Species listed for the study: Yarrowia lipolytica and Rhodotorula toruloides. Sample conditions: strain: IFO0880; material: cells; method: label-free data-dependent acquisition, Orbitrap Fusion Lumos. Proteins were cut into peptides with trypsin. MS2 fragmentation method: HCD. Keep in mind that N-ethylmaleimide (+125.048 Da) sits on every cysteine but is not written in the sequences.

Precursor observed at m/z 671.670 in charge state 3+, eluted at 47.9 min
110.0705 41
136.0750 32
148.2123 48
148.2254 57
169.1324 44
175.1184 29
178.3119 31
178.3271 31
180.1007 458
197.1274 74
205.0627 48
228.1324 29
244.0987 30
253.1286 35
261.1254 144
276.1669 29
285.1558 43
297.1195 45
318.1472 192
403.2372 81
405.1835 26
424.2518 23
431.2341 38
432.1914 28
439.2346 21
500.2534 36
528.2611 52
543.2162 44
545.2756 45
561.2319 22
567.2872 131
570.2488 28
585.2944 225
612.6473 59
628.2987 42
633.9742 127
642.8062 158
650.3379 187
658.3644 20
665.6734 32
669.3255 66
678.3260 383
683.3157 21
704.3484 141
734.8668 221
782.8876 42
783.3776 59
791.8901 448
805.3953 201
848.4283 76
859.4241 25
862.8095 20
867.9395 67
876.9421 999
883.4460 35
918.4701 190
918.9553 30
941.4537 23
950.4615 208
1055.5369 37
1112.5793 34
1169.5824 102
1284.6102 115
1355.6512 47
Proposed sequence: IM(+15.99)GLNLADGGHLTHGAYTR (99%)
Intensity explained: 81%; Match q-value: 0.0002; Protein match: glycine hydroxymethyltransferase (FGENESH: predicted gene_10.321, A0A0K3CKY5); Position in protein: 130-148; Neutral mass: 2011.988 Da; Order taken from the database: G15-A16
Matched peaks:
  876.9421 y17++
  791.8901 y15++
  678.3260 y13++
  585.2944 y11++
  734.8668 y14++
  950.4615 y18++
  805.3953 y7+
  318.1472 b3+
  918.4701 y8+
  650.3379 prec-CH4SO+++
  642.8062 y12++
  261.1254 b2+
  704.3484 y6+
  567.2872 y5+
  633.9742 y18+++
  1284.6102 y12+
  1169.5824 y11+
  403.2372 a4+
  848.4283 y16++
  197.1274 b2-CH4SO+
  867.9395 y17-H2O++
  669.3255 y13-H2O++
  783.3776 y15-NH3++
  205.0627 M(+15.99)G internal
  1355.6512 y13+
  545.2756 b5+
  285.1558 GLN internal
  782.8876 y15-H2O++
  110.0705 imm H
  431.2341 b4+
  1055.5369 y9+
  883.4460 b9-H2O+
  665.6734 prec-H2O+++
  136.0750 imm Y
  228.1324 LN internal
  175.1184 y1+
  276.1669 y2+
  432.1914 M(+15.99)GLN internal
  941.4537 b10-NH3+
  439.2346 y3+
  658.3644 b6+